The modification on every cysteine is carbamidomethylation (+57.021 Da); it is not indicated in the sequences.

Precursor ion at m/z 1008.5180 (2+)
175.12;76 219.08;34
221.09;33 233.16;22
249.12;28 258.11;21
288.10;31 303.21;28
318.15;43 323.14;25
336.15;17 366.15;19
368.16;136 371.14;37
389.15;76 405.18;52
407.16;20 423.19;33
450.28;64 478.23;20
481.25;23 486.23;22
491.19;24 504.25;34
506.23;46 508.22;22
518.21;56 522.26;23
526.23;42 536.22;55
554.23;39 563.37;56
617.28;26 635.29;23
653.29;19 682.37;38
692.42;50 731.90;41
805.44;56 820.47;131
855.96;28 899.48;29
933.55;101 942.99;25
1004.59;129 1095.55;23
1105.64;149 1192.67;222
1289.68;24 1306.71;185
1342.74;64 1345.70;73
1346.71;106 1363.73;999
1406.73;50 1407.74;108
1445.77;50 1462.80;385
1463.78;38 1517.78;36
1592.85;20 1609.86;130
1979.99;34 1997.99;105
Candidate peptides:
1. MSSTFVGNSTAIQELFKR - 99%
Mods: none
Formula: C88H142N24O28S
Theoretical neutral mass: 2015.0146 Da
Matched intensity: 76%
Bond coverage: 17 of 17
Residues the ladder does not order: none
Ion assignments:
y1+ 175.12
b2+ 219.08
TF internal 249.12
QE internal 258.11
b3-H2O+ 288.10
y2+ 303.21
STF-H2O internal 318.15
STF internal 336.15
b4-H2O+ 389.15
b4+ 407.16
SSTF internal 423.19
y3+ 450.28
a5+ 526.23
b5-H2O+ 536.22
b5+ 554.23
y4+ 563.37
b6-H2O+ 635.29
b6+ 653.29
y12++ 682.37
y5+ 692.42
y13++ 731.90
y14++ 805.44
y6+ 820.47
y15++ 855.96
y16++ 899.48
y7+ 933.55
y17++ 942.99
y8+ 1004.59
y9+ 1105.64
y10+ 1192.67
y11-NH3+ 1289.68
y11+ 1306.71
y12-NH3+ 1346.71
y12+ 1363.73
y13-NH3+ 1445.77
y13+ 1462.80
y14-NH3+ 1592.85
y14+ 1609.86
Probable co-eluting peptide: GYFIQPTIFTNVKPDM(+15.99)K, charge 2, m/z 1008.02; its peaks: b2+ 221.09, b3+ 368.16, b4+ 481.25, y4+ 506.23, y9+ 1095.55, y12+ 1406.73

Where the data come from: This sample is of Sordaria macrospora origin. Sample conditions: strain: R19027 (wild type); genotype: wild type; genome: PRJNA391581; material: mycelium; time: 7 days; medium: BMM liquid medium; method: trypsin digestion, pH 8. Enzyme: trypsin.